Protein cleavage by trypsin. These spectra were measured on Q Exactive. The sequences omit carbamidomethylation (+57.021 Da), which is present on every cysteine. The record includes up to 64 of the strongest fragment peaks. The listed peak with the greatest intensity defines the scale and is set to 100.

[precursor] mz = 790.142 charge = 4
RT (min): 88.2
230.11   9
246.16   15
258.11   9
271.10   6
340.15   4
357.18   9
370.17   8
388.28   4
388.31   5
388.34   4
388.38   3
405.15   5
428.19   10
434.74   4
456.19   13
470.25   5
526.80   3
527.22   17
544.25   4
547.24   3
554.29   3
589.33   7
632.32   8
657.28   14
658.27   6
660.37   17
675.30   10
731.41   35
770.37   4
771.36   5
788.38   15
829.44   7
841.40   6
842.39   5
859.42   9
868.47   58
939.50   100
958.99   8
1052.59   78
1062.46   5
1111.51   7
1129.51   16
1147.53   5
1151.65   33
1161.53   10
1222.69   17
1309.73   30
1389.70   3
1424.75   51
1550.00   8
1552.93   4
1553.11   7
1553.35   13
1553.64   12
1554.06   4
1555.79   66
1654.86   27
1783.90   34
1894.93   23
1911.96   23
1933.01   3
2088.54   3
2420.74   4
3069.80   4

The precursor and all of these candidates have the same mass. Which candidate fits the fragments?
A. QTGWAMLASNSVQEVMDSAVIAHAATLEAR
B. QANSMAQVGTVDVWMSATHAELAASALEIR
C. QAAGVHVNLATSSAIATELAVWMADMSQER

Answer: A

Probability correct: 99%
Peak assignments:
b2: 230.11
y2: 246.16
int(QE): 258.11
int(VQE): 357.18
int(MDSA): 405.15
y8(2+): 434.74
b4-17: 456.19
y9(2+): 470.25
y10(2+): 526.80
b5-17: 527.22
b5: 544.25
y5: 589.33
b6-18: 657.28
b6-17: 658.27
y6: 660.37
b6: 675.30
y7: 731.41
b7-18: 770.37
b7-17: 771.36
b7: 788.38
b8-18: 841.40
b8-17: 842.39
b8: 859.42
y8: 868.47
y9: 939.50
y10: 1052.59
b11-18: 1129.51
b11: 1147.53
y11: 1151.65
y12: 1222.69
y13: 1309.73
y14: 1424.75
y15: 1555.79
y16: 1654.86
y17: 1783.90
y18-17: 1894.93
y18: 1911.96